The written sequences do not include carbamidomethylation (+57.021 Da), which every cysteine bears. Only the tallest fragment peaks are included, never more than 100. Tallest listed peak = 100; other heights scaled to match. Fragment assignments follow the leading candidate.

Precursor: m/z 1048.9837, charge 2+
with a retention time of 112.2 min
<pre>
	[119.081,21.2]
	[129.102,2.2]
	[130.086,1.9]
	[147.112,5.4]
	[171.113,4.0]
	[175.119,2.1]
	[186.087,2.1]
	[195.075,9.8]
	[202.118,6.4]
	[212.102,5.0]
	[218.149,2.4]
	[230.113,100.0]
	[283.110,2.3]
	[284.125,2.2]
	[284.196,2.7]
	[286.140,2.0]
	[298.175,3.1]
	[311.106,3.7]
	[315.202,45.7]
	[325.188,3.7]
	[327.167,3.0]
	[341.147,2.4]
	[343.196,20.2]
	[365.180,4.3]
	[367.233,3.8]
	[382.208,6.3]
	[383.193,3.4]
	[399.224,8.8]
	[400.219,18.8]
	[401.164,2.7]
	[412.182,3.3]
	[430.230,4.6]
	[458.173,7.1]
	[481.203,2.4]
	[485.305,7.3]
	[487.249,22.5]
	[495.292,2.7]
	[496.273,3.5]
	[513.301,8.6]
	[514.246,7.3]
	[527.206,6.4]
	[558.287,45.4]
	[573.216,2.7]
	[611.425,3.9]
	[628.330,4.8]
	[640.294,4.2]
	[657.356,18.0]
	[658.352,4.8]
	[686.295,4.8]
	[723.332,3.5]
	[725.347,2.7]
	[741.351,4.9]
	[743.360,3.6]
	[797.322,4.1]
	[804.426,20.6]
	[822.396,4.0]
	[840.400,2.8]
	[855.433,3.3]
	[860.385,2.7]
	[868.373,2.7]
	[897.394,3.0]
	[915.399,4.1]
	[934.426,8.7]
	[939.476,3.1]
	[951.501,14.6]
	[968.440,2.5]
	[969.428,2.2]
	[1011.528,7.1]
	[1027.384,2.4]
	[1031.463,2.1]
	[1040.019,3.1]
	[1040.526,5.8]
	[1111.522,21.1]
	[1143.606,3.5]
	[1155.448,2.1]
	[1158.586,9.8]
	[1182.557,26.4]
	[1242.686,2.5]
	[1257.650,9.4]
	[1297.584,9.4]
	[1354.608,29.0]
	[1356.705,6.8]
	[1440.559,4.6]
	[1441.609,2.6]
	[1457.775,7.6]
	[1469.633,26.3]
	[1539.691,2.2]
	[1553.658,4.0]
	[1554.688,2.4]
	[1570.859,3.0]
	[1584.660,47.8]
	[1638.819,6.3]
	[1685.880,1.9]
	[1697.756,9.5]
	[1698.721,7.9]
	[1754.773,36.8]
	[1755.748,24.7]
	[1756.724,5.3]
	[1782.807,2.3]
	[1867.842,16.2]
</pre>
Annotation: y1 +K = 147.112, y2 +A = 218.149, y3 +P = 315.202, y4 +D = 430.230, y5 +G = 487.249, y6 +A = 558.287, y7 +V = 657.356, y8 +F = 804.426, y9 +F = 951.501, y10 +C = 1111.522, y11 +A = 1182.557, y12 +D = 1297.584, y13 +G = 1354.608, y14 +D = 1469.633, y15 +D = 1584.660, y16 +L = 1697.756, y17 +G = 1754.773, y18 +L = 1867.842, y18++ = 934.426, b2 +TQ = 230.113, b3 +L = 343.196, b4 +G = 400.219, b5 +L = 513.301, b6 +D = 628.330, b7 +D = 743.360, b9 +GD = 915.399, b14 = 1539.691, y1-H2O = 129.102, y1-NH3 = 130.086, y3-NH3 = 298.175, y12-H2O++ = 640.294, b2-H2O = 212.102, b3-H2O = 325.188, b4-H2O = 382.208, b4-NH3 = 383.193, b5-H2O = 495.292, b5-NH3 = 496.273, b7-H2O = 725.347, b9-H2O = 897.394, b10-H2O = 968.440, a2 = 202.118, a5 = 485.305, int LG = 171.113, int DPA = 284.125, int LGL = 284.196, int GLD = 286.140, int AGDP = 341.147, int LGLD = 399.224, int GLDD = 401.164
Candidate: TQLGLDDGDACFFVAGDPAK
How sure: near certain, 99%
Elemental formula: C91H137N23O32S
Monoisotopic mass: 2095.9521 Da
Explained intensity: 72%
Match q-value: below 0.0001
Precursor neutral mass: 2095.953 Da
Order not fixed by the main ion series: T1-Q2

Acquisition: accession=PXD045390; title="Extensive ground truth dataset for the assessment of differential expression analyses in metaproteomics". Protease: trypsin. Acquisition: HCD on Orbitrap Exploris 480.